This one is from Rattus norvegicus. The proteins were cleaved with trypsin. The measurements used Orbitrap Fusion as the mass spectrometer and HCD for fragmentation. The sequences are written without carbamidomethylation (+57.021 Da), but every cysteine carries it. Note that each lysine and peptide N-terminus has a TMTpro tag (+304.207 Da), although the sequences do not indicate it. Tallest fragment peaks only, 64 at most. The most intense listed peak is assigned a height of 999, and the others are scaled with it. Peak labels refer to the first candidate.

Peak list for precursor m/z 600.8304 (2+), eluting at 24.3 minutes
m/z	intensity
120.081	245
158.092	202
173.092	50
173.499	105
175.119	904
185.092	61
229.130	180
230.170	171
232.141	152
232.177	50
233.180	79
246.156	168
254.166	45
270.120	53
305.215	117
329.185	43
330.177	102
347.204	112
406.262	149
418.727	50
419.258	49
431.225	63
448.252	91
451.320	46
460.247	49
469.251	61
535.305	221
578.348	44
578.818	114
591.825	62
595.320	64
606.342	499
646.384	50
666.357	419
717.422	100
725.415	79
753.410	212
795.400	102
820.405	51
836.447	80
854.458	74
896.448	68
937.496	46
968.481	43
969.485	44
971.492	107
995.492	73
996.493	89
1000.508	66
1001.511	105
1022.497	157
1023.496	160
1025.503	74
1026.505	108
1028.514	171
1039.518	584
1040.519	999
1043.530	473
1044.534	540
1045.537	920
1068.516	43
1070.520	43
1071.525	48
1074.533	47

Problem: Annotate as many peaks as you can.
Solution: y1 +R 175.119; y2 +A 246.156; y3 +T 347.204; y4 +T 448.252; y5 +F 595.320; y6 +A 666.357; y7 +E 795.400; b1 +T 406.262; b2 +E 535.305; b3 +A 606.342; b4 +F 753.410; b5 +T 854.458; y1-NH3 158.092; y2-NH3 229.130; y3-NH3 330.177; y4-NH3 431.225; b5-H2O 836.447; b6-H2O 937.496; a3 578.348; a4 725.415; precursor-H2O^2+ 591.825; imm. F 120.081; cleaved tag 305.215

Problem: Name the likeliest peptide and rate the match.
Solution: TEAFTTAR
Probability correct: 99%

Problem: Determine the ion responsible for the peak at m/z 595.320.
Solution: m/z 595.320, ion y5, the last 5 residues (FTTAR), charge 1+.

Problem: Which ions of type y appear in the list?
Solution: y1, y2, y3, y4, y5, y6 and y7.